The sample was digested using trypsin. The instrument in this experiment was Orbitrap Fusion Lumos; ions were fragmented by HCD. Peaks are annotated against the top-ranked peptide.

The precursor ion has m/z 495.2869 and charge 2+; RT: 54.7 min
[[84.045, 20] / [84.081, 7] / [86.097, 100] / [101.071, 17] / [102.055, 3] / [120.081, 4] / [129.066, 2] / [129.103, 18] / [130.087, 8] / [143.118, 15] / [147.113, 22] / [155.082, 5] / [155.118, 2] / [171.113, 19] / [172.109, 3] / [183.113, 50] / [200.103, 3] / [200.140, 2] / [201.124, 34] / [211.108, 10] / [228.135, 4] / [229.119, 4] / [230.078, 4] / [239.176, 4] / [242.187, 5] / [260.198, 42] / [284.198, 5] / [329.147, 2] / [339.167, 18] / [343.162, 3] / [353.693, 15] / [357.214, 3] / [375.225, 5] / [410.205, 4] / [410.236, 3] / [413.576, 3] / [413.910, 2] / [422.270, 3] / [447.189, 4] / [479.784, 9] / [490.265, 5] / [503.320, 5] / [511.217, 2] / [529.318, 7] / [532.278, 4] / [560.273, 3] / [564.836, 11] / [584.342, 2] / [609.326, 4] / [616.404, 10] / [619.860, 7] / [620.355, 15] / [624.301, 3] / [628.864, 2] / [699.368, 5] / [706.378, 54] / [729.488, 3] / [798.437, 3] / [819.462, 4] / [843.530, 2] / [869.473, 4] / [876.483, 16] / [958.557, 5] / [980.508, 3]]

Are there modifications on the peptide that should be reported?
No, nothing to report.

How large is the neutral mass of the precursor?
988.559 Da, found by subtracting 1.00728 from the m/z and multiplying the difference by 2.

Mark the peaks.
- 147.11: y1
- 260.20: y2
- 609.33: y5
- 706.38: y6
- 353.69: y6^2+
- 819.46: y7
- 410.24: y7^2+
- 876.48: y8
- 171.11: b2
- 284.20: b3
- 129.10: y1-18
- 130.09: y1-17
- 242.19: y2-18
- 143.12: a2
- 447.19: internal-PDSF
- 560.27: internal-PDSFL
- 84.08: immonium K-17
- 86.10: immonium L/I
- 120.08: immonium F

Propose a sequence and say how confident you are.
IGLPDSFLK
Est. probability: 0.99

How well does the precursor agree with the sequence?
The m/z calculates to 495.2869, so the error is -0.1 ppm.

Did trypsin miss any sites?
It has none.

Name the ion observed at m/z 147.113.
The peak at m/z 147.113 comes from y1, that is, the last residue (K), charge 1+.

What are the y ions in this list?
y1, y2, y5, y6, y7 and y8.